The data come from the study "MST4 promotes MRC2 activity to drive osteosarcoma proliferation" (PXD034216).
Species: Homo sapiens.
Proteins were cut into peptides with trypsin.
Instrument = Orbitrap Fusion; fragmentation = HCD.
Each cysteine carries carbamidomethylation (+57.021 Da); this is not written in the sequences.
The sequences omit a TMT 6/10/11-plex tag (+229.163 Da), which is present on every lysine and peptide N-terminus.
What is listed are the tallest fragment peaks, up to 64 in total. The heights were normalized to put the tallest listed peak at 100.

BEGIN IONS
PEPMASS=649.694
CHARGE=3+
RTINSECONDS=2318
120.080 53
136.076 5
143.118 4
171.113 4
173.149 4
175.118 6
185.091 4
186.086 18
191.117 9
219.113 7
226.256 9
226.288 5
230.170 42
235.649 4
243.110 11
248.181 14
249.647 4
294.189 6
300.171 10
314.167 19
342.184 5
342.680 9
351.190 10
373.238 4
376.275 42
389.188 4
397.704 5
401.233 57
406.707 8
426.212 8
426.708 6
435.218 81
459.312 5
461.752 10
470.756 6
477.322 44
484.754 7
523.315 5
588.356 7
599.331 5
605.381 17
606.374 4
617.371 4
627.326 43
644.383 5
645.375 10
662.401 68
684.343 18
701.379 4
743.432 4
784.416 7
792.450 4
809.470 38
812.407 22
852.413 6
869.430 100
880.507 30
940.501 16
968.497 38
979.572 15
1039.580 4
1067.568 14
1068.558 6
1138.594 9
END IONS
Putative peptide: GNPEGQGVVAFGQTK
Match confidence: high, 99%
Modified residues: only the fixed ones
Formula: C80[13C]8H141N21[15N]2O26
Calculated mass: 1946.0627 Da
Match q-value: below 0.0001
Taxon: Homo sapiens
Measured neutral mass: 1946.060 Da
Fragment matches: y1 = 376.275, y2 = 477.322, y3 = 605.381, y4 = 662.401, y5 = 809.470, y6 = 880.507, y7 = 979.572, b2 = 401.233, b4 = 627.326, b5 = 684.343, b6 = 812.407, b7 = 869.430, b8 = 968.497, b9 = 1067.568, b10 = 1138.594, y2-H2O = 459.312, y3-NH3 = 588.356, y3-H2O++ = 294.189, y4-NH3 = 645.375, y5-NH3 = 792.450, a2 = 373.238, a4 = 599.331, a6 = 784.416, a8 = 940.501, int VA-CO = 143.118, int VA = 171.113, int GQ = 186.086, int AF-CO = 191.117, int AF = 219.113, int GQG = 243.110, immonium F = 120.080, cleaved tag = 230.170